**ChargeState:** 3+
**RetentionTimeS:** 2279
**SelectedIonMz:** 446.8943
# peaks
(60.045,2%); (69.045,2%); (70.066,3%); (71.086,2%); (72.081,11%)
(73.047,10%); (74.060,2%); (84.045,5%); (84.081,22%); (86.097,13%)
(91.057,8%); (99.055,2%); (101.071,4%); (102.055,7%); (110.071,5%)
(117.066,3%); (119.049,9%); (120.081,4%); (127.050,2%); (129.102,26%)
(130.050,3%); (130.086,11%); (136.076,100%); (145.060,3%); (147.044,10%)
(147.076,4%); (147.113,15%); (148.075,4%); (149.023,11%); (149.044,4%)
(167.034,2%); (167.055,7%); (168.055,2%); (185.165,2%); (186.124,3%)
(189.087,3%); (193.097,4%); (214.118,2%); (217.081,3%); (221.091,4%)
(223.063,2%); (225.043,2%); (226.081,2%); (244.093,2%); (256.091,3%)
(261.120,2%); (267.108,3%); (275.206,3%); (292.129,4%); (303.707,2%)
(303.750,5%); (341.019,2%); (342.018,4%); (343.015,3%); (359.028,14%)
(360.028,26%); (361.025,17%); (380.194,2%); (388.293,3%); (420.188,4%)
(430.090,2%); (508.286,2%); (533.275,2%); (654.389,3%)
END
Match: YGSETFHELKK (99%)
Chemical formula: C61H91N15O19
Theoretical neutral mass: 1337.6616 Da
Error: -0.4 ppm
Share of listed intensity explained: 52%
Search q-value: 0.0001
Organism: Fructobacillus tropaeoli
Measured neutral mass: 1337.661 Da
Order not fixed by the main ion series: Y1-G2, S3-F6, H7-E8
Peak annotations: 136.076: Y immonium, 129.102: y1-H2O, 84.081: K-NH3 immonium, 147.113: y1, 86.097: L/I immonium, 130.086: y1-NH3, 102.055: E immonium, 110.071: H immonium, 84.045: E-H2O immonium, 120.081: F immonium, 221.091: b2, 193.097: a2, 654.389: y5, 275.206: y2, 388.293: y3, 60.045: S immonium, 74.060: y1++, 508.286: int HELK, 380.194: int HEL

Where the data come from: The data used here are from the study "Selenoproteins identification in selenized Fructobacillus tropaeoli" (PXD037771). Biological source: Fructobacillus tropaeoli. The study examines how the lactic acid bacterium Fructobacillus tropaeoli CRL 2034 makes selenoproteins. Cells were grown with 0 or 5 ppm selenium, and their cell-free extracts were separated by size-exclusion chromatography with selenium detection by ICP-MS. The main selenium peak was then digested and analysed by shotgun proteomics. The proteins underwent trypsin digestion. Acquisition: HCD on Q Exactive HF.